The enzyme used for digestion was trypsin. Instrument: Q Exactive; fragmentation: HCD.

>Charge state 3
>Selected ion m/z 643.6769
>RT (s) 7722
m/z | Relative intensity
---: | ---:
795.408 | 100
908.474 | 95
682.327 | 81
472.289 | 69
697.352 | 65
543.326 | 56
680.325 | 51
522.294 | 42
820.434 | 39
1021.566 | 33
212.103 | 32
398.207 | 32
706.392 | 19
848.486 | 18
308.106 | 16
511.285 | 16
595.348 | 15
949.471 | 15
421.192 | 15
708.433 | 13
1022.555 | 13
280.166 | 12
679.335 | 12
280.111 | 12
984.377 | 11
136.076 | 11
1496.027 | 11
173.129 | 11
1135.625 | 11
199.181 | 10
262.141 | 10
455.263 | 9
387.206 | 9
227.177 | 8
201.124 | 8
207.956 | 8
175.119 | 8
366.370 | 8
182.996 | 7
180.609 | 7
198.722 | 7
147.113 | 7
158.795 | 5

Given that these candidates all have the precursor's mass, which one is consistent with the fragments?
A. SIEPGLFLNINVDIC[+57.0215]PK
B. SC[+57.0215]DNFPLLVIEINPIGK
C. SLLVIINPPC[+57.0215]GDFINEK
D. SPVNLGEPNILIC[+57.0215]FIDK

Pick D, SPVNLGEPNILIC[+57.0215]FIDK.

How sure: secure, 99%
Peaks accounted for: y1 = 147.113; internal IL-CO = 199.181; internal PN = 212.103; internal IL = 227.177; y2 = 262.141; internal C[+57.0215]F-CO = 280.111; internal C[+57.0215]F = 308.106; internal LIC[+57.0215] = 387.206; b4 = 398.207; internal IC[+57.0215]F = 421.192; b5 = 511.285; y4 = 522.294; b7-H2O = 679.335; b7-NH3 = 680.325; y5 = 682.327; b7 = 697.352; y6 = 795.408; y7 = 908.474; y8 = 1021.566; y9 = 1135.625